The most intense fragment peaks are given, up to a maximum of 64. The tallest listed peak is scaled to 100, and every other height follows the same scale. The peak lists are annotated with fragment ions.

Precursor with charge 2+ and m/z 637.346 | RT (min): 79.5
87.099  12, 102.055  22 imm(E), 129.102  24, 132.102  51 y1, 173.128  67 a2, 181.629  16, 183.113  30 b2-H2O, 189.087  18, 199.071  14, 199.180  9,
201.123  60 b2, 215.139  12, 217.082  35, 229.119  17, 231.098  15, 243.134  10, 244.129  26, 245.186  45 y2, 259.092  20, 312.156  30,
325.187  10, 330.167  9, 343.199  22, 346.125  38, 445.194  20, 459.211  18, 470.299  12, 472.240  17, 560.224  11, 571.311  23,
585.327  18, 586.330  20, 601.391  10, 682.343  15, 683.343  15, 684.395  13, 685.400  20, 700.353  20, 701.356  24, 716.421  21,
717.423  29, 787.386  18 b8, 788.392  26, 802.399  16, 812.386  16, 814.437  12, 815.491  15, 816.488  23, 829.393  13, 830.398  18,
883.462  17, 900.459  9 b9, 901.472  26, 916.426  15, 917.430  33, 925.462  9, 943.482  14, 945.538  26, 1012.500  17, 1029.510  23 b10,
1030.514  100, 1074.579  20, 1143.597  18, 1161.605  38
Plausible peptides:
- LSGETGEILEIL 75%
- LSEGTGEILEIL 5%
Measured neutral mass: 1272.677 Da

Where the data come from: Source organism: Arabidopsis thaliana. The protease here was trypsin. Which instrument and fragmentation? Orbitrap Fusion and HCD.